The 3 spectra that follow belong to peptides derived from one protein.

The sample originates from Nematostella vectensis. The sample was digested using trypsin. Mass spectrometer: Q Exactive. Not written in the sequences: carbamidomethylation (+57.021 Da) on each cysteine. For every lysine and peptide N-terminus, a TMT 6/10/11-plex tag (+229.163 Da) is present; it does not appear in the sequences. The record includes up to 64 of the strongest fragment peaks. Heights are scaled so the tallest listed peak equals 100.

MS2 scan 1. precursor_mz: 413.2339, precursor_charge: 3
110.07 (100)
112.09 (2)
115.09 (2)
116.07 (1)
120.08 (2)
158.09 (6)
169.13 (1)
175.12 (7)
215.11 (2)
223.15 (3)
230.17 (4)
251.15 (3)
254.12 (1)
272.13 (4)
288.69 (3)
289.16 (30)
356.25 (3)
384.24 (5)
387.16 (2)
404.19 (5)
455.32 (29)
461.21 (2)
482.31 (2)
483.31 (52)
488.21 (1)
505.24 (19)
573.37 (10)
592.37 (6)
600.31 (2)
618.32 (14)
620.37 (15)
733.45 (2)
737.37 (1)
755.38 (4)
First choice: GPVHLTDGGR
How sure: very high, 99%
Identified fragments: 110.07: immonium H; 112.09: immonium R-NH3; 158.09: y1-NH3; 175.12: y1; 215.11: y2-NH3; 223.15: int. HL-CO; 230.17: tag ion; 251.15: int. HL; 272.13: y3-NH3; 289.16: y3; 356.25: a2; 384.24: b2; 387.16: y4-NH3; 404.19: y4; 455.32: a3; 483.31: b3; 488.21: y5-NH3; 505.24: y5; 592.37: a4; 600.31: y6-H2O; 618.32: y6; 620.37: b4; 733.45: b5; 737.37: y7-H2O; 755.38: y7

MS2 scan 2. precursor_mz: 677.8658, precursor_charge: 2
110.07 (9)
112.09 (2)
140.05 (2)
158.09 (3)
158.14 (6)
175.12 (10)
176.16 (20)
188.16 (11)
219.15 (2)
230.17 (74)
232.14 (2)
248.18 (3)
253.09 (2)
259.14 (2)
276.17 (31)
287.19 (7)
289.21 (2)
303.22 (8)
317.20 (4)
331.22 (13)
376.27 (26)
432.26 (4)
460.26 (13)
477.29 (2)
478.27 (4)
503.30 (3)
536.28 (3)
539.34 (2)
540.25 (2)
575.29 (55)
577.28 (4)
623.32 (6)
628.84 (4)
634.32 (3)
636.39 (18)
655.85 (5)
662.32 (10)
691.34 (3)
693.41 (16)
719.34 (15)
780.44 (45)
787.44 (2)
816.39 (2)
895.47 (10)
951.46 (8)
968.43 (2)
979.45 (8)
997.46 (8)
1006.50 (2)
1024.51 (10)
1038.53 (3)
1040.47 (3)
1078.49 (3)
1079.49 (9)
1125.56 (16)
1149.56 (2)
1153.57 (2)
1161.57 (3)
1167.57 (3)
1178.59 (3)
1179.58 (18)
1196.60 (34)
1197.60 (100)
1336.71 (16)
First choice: TEDSGPYK
How sure: very high, 99%
Identified fragments: 230.17: tag ion; 303.22: a1; 331.22: b1; 376.27: y1; 432.26: a2; 460.26: b2; 539.34: y2; 575.29: b3; 636.39: y3; 662.32: b4; 691.34: a5; 693.41: y4; 719.34: b5; 780.44: y5; 816.39: b6; 895.47: y6; 951.46: a7; 979.45: b7; 1006.50: y7-H2O; 1024.51: y7

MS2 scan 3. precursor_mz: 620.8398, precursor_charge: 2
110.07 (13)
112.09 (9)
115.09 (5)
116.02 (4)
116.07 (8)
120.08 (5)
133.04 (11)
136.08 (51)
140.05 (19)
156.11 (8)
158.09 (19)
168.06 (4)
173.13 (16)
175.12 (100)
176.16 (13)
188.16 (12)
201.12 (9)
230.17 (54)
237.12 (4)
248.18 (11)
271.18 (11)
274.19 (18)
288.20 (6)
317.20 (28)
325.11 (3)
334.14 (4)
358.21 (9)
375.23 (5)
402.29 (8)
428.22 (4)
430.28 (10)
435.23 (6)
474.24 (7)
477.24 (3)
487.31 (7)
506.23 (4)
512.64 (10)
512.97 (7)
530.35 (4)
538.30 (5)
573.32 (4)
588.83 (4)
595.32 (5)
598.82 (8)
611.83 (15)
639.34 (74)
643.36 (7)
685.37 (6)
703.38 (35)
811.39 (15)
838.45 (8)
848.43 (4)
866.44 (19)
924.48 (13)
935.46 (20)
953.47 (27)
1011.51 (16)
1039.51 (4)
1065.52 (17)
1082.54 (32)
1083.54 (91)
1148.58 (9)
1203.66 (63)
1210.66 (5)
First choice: SIGDTYSIR
How sure: very high, 99%
Identified fragments: 112.09: immonium R-NH3; 136.08: immonium Y; 158.09: y1-NH3; 173.13: int. SI-CO; 175.12: y1; 201.12: int. SI; 230.17: tag ion; 271.18: y2-NH3; 288.20: y2; 317.20: b1; 358.21: y3-NH3; 375.23: y3; 402.29: a2; 430.28: b2; 487.31: b3; 538.30: y4; 611.83: parent-H2O++; 639.34: y5; 685.37: b5-H2O; 703.38: b5; 811.39: y7; 838.45: a6; 848.43: b6-H2O; 866.44: b6; 924.48: y8; 935.46: b7-H2O; 953.47: b7

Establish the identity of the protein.
Ig-like domain-containing protein (NEMVEDRAFT_v1g80686, A7RGL8).

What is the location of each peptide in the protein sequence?
GPVHLTDGGR (147-156), TEDSGPYK (442-449), SIGDTYSIR (524-532).

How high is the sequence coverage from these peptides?
They cover 27 of 578 residues (5%).